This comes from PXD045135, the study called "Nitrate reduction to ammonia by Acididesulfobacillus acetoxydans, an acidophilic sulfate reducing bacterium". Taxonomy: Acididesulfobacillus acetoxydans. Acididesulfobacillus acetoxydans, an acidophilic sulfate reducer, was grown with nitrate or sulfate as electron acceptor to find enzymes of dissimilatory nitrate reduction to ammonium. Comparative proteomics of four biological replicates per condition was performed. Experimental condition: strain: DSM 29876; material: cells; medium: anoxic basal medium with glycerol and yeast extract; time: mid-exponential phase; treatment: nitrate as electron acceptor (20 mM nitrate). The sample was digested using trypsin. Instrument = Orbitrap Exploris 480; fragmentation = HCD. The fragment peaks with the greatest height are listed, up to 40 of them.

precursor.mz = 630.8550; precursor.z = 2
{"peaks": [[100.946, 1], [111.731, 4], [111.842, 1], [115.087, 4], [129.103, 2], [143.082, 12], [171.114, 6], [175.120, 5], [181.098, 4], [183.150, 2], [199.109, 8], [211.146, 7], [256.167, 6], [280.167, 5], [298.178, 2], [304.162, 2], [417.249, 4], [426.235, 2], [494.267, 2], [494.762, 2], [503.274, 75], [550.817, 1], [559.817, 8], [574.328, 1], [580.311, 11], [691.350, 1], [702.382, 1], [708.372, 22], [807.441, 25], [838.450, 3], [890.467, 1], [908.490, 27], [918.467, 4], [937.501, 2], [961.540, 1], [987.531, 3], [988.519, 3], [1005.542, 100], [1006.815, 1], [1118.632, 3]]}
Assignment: AALPTVQYLER (confidence 99%)
Formula: C57H93N15O17; Precursor mass error: +6.4 ppm; Intensity explained: 94%; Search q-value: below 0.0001; From protein: Phosphoglycerate kinase (pgk, A0A8S0WDY2); Location: 40-50; Measured neutral mass: 1259.695 Da
Assignments: y_1 at 175.120, y_2 at 304.162, y_3 at 417.249, y_4 at 580.311, y_5 at 708.372, y_6 at 807.441, y_7 at 908.490, y_8 at 1005.542, y_8++ at 503.274, y_9 at 1118.632, y_9++ at 559.817, b_2 at 143.082, b_3 at 256.167, y_5-NH3 at 691.350, y_8-H2O at 987.531, y_8-NH3 at 988.519, y_8-H2O++ at 494.267, y_8-NH3++ at 494.762, y_9-H2O++ at 550.817, a_2 at 115.087, int(PT-CO) at 171.114, int(PT-H2O) at 181.098, int(LP-CO) at 183.150, int(PT) at 199.109, int(LP) at 211.146, int(PTV-H2O) at 280.167, int(PTV) at 298.178, int(PTVQ) at 426.235, int(PTVQYL) at 702.382